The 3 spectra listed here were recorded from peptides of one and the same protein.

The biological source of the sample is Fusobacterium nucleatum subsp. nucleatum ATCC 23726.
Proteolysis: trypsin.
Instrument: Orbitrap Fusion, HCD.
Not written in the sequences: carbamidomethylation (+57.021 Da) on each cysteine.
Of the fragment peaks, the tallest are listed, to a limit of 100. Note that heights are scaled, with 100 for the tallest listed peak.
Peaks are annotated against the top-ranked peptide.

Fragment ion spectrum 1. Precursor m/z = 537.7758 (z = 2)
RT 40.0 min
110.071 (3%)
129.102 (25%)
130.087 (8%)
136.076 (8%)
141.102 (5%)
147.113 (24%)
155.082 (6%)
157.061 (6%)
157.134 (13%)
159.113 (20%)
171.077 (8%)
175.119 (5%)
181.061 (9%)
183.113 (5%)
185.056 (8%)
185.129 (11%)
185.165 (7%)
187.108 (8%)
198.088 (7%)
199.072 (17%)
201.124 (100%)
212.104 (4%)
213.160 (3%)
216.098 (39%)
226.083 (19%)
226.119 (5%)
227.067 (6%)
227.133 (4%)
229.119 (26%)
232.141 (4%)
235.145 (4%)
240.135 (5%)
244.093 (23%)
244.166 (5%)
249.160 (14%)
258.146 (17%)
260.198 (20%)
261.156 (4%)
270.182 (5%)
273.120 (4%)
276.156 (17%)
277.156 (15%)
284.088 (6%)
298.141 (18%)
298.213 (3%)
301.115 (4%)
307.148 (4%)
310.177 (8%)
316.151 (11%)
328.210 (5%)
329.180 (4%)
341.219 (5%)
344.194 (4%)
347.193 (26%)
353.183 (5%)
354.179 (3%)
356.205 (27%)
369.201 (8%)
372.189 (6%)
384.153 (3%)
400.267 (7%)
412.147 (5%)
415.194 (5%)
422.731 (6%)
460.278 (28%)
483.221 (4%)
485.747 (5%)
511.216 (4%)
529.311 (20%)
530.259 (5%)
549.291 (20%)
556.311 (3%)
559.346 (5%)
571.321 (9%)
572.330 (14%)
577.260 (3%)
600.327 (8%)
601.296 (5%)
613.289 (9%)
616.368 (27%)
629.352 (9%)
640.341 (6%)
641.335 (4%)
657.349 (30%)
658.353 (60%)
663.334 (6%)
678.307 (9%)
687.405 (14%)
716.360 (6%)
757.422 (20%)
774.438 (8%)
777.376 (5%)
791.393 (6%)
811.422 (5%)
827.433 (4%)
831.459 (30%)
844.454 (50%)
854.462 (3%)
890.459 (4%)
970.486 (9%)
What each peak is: y1-H2O 129.102, y1-NH3 130.087, y1 147.113, a2 216.098, b2-H2O 226.083, b2-NH3 227.067, b2 244.093, y2-H2O 258.146, int(GVL) 270.182, a3 273.120, y2 276.156, b3-NH3 284.088, b3 301.115, y3-H2O 329.180, int(AGVL) 341.219, y3 347.193, y4 460.278, y5 559.346, y6 616.368, y7 687.405, y8 774.438, y9 831.459
Assignment: NEGSAGVLAEK
Estimated confidence: confident
Competing matches: none
Likely co-fragmented peptide: DLSVEERPK [z=2] - b2 229.119, y2 244.166, b3 316.151, y3 400.267, y4 529.311, y5 658.353, y6 757.422, y7 844.454

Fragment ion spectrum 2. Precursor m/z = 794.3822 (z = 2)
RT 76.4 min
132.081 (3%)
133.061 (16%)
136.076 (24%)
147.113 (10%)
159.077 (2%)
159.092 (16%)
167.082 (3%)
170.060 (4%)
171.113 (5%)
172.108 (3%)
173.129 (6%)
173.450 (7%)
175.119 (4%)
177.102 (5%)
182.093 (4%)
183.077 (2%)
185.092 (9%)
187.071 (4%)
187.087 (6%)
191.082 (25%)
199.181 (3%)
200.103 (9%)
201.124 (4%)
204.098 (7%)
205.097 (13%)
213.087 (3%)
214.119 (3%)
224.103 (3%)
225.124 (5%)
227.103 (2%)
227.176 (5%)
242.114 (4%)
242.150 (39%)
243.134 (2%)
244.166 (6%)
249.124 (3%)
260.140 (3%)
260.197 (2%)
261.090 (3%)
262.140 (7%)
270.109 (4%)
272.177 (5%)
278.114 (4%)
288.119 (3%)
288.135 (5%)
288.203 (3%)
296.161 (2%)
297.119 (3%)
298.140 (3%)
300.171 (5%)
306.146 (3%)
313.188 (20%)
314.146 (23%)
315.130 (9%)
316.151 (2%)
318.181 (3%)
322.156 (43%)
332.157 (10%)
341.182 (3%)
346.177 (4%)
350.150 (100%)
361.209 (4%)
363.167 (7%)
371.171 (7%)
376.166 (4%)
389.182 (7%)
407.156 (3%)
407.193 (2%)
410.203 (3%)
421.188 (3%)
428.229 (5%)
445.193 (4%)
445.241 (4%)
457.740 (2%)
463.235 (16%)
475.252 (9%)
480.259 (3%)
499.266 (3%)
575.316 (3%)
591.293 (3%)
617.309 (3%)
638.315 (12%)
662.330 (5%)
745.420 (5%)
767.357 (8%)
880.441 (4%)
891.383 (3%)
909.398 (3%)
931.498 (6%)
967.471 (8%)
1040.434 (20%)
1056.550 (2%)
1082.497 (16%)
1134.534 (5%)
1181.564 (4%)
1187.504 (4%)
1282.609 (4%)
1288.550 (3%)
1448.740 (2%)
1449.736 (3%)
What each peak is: imm(Y) 136.076, y1 147.113, a2 177.102, b2-H2O 187.087, b2 205.097, y2 262.140, b3-H2O 288.135, int(TVD-H2O) 298.140, b3 306.146, int(TVD) 316.151, y3 361.209, b4-H2O 389.182, int(EYN) 407.156, b4 407.193, int(DSLE) 445.193, y4 475.252, y10++ 591.293, y5 638.315, y6 767.357, y7 880.441, y8 967.471, y9 1082.497, y10 1181.564, y11 1282.609
Assignment: FGTTVDSLEYNVDK
Estimated confidence: confident
Competing matches: none

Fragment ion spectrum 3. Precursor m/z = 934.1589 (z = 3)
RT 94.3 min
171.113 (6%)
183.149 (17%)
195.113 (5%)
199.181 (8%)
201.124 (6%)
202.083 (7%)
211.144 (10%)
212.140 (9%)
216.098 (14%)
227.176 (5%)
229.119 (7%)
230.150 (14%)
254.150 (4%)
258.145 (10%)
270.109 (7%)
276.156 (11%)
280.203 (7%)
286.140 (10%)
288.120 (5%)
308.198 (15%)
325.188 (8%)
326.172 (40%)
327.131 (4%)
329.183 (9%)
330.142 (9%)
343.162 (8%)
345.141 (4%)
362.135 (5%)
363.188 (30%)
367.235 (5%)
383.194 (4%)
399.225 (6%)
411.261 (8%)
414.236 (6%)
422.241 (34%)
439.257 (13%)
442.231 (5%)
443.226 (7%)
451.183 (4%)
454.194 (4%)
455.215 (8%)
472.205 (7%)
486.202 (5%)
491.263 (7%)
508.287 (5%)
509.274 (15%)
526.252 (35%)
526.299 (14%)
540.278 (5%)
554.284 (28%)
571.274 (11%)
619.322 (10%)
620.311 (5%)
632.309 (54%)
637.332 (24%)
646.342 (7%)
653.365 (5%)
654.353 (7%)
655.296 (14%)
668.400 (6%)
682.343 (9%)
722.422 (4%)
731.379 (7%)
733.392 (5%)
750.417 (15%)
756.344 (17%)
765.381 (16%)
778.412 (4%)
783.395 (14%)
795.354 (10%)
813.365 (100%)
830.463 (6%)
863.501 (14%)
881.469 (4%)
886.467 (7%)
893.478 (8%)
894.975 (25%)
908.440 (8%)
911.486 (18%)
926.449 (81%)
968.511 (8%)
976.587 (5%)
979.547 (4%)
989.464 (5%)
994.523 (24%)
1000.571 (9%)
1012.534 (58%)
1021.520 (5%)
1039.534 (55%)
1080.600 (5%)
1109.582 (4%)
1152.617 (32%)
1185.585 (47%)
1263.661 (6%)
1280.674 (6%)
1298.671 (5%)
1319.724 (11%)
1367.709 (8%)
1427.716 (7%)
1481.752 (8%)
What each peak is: int(IG) 171.113, int(PI-CO) 183.149, int(PP) 195.113, int(LI-CO) 199.181, int(ID-CO) 201.124, int(NS) 202.083, int(PI) 211.144, b2-H2O 212.140, int(SQ) 216.098, int(LI) 227.176, int(ID) 229.119, b2 230.150, y2-H2O 258.145, int(GTE-H2O) 270.109, y2 276.156, int(IDG) 286.140, int(GTE) 288.120, int(PPI) 308.198, int(PIN) 325.188, int(PID) 326.172, int(SQL) 329.183, int(NSQ) 330.142, int(DGAT) 345.141, y3 363.188, int(PPIN) 422.241, int(PIDI) 439.257, int(INSQ) 443.226, int(GTEY) 451.183, y8-NH3++ 455.215, int(PPINS) 509.274, y4 526.252, int(PINSQ) 540.278, int(PIDID) 554.284, int(PPINSQ) 637.332, int(PINSQL) 653.365, y5 655.296, b6 668.400, y6 756.344, y7-H2O 795.354, y7 813.365, b17++ 881.469, y16-NH3++ 886.467, b9-H2O 893.478, y16++ 894.975, y8-H2O 908.440, b9 911.486, y8 926.449, b10-H2O 994.523, b10 1012.534, y9-H2O 1021.520, y9 1039.534, b11 1109.582, y10 1152.617, y11-NH3 1263.661, y11 1280.674, b13 1319.724, y12 1367.709, y13 1481.752
Assignment: TKPIDIDGATPPINSQLIIGTEYSEK
Estimated confidence: confident
Competing matches: none

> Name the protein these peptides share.
Outer membrane autotransporter barrel domain protein (HMPREF0397_0489, D5RBA4).